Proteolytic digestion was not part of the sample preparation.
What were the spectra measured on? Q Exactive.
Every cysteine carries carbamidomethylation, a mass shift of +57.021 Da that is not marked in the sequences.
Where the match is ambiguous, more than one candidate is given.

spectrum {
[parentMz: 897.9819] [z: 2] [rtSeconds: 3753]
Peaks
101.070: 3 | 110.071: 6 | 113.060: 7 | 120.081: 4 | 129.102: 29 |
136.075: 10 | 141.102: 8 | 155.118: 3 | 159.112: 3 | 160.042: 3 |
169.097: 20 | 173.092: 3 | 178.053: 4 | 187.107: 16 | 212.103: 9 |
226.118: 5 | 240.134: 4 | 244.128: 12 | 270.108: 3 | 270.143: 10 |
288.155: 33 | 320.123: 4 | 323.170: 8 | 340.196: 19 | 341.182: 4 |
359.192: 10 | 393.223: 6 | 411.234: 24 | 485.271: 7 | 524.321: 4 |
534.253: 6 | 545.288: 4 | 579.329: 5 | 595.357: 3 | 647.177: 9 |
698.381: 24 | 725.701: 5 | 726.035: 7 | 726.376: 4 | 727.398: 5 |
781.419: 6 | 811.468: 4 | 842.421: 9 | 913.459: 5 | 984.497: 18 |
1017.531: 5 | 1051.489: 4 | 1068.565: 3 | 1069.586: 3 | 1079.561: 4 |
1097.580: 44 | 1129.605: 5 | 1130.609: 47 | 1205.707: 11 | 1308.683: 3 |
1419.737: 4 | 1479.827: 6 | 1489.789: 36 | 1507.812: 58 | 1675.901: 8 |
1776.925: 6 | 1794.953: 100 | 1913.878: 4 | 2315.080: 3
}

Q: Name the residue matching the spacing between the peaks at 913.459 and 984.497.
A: Taking the difference yields 71.038, in agreement with alanine (A), residue mass 71.037.

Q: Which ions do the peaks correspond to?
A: precursor at 1794.95, b14 at 1507.81, b10 at 1097.58, b14-H2O at 1489.79, y3 at 288.16, int. PNKA at 411.23, y7 at 698.38, int. PNK at 340.20, b9 at 984.50, y3-H2O at 270.14, y4 at 359.19, b7 at 842.42, b16 at 1675.90, b4 at 485.27, b6 at 727.40, b8 at 913.46, b10-H2O at 1079.56, y4-H2O at 341.18, int. APA at 240.13, b13-NH3 at 1419.74, y8 at 811.47, y11 at 1068.57, immonium Q at 101.07, y2-H2O at 173.09, b12 at 1308.68, a10 at 1069.59

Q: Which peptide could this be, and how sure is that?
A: KLQDEIDAALPNKAPAT (prob. 99%)

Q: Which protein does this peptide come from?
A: Cytochrome P450 3A13 (Cyp3a13, Q64464), residues 330 to 346.

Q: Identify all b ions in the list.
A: b4, b6, b7, b8, b9, b10, b12, b14 and b16.

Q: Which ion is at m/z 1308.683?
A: m/z 1308.683, ion b12, the first 12 residues (KLQDEIDAALPN), charge 1+.

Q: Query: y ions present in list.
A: y3, y4, y7, y8 and y11.